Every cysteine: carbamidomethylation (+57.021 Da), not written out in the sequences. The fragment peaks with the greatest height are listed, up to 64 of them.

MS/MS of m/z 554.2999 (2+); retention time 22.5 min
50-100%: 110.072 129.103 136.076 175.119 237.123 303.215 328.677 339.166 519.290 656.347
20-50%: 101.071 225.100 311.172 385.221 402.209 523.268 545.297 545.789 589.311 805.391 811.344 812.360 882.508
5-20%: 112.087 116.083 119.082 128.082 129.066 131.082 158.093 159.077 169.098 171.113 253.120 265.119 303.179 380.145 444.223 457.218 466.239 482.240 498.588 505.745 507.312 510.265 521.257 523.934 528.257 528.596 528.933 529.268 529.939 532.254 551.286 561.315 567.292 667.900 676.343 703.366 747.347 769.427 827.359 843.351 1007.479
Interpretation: (-17.03)-QNLLHSEKR (prob. 99%)
Elemental formula: C47H78N16O15
Calculated monoisotopic mass: 1106.5833 Da
Precursor mass error: +1.8 ppm
Matched intensity: 54%
Backbone bonds with an ion: 7 of 8
Protein: Protein phosphatase 1 regulatory subunit 12A (PPP1R12A, O14974)
Residues: 287-295
Taxon: Homo sapiens
Order not fixed by the main ion series: Q1-N2
Matched peaks:
101.071  Imm-Q
110.072  Imm-H
112.087  Imm-R-NH3
158.093  y(1)-NH3
175.119  y(1)
225.100  int. HS
303.215  y(2)
311.172  a(3)
328.677  y(5)++
339.166  b(3)
385.221  y(6)++
519.290  y(4)
545.297  parent-H2O++
545.789  parent-NH3++
561.315  a(5)
589.311  b(5)
656.347  y(5)
676.343  b(6)
769.427  y(6)
805.391  b(7)
882.508  y(7)

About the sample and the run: Taxonomy: Homo sapiens. The sample: strain: HEK293T; medium: DMEM with 10% fetal calf serum and 2 mM glutamine; method: Q Exactive, HCD, label-free. Proteolysis: trypsin. Dissociation method: HCD.